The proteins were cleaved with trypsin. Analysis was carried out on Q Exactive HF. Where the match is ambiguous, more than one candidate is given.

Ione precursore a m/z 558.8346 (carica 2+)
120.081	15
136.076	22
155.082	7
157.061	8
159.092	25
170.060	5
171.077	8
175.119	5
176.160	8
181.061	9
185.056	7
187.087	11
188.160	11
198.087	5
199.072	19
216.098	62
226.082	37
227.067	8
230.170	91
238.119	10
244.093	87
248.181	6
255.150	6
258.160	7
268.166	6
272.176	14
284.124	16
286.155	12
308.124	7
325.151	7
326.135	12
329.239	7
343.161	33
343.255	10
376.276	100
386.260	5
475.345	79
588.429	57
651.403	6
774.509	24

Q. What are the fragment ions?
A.
376.276: y1
475.345: y2
588.429: y3
774.509: y4
244.093: b2
343.161: b3
226.082: b2-H2O
227.067: b2-NH3
325.151: b3-H2O
326.135: b3-NH3
216.098: a2
258.160: int. VW-CO
286.155: int. VW
159.092: imm W
230.170: cleaved tag

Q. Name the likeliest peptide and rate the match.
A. NEVWLVK[TMT6plex] - near certain

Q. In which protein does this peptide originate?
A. Heme-binding protein 1 (Hebp1, Q9R257), residues 183 to 189.